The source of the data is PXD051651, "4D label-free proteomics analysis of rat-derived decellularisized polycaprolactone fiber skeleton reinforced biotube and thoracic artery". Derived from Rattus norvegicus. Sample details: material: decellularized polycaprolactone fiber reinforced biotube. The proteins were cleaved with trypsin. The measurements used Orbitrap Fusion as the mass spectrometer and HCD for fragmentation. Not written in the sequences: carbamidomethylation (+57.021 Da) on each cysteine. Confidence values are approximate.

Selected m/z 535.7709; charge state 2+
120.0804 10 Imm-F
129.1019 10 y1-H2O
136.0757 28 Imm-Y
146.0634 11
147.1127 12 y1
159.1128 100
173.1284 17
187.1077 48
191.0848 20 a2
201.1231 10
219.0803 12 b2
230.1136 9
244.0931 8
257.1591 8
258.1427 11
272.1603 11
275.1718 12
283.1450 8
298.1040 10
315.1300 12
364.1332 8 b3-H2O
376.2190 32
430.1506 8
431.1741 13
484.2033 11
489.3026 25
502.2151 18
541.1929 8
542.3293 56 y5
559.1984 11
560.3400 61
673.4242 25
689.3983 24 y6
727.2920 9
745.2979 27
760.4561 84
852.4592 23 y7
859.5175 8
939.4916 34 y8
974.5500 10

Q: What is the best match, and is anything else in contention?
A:
1) MSYFPQGLK	99%

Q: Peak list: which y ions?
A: y1, y5, y6, y7 and y8.

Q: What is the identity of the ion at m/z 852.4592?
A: For m/z 852.4592, the assignment is y7: the last 7 residues (YFPQGLK), charge 1+.